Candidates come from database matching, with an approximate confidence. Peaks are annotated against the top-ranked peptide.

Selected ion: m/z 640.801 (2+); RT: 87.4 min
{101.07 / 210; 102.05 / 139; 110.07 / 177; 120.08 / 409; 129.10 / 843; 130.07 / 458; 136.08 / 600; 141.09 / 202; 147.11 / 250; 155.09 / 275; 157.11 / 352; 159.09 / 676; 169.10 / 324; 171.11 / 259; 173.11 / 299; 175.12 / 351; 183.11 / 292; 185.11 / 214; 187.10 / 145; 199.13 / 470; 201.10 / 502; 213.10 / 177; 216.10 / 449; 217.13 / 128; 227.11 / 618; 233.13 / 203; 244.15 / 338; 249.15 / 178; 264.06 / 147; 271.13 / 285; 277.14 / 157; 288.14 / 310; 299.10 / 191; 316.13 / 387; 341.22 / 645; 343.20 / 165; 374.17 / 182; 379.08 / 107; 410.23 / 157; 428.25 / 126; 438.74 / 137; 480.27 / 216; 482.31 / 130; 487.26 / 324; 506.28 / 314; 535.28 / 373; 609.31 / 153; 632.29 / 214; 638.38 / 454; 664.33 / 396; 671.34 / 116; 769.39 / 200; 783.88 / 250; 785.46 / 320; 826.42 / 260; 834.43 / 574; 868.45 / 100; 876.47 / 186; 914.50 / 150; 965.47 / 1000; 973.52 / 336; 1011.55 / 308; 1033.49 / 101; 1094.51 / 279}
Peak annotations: 175.12 -> y1 +R; 535.28 -> y5; 664.33 -> y6 +E; 834.43 -> y8 +GL; 965.47 -> y9 +M; 1094.51 -> y10 +E; 316.13 -> b2 +WE; 632.29 -> p-NH3++; 102.05 -> imm. E; 159.09 -> imm. W
Sequences that fit:
- WEMGLESVSSR	0.99
Elemental formula: C54H85N15O19S | Explained intensity: 23% | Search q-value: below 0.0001 | Stretches of unproven order: G4-L5, S7-S10

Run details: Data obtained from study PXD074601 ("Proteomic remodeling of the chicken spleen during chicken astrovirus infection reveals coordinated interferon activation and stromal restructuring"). Organism of origin: Gallus gallus. The sample: strain: specific-pathogen-free White Leghorn; material: spleen; time: 4 days post-infection. Proteolysis: trypsin. Run on Q Exactive.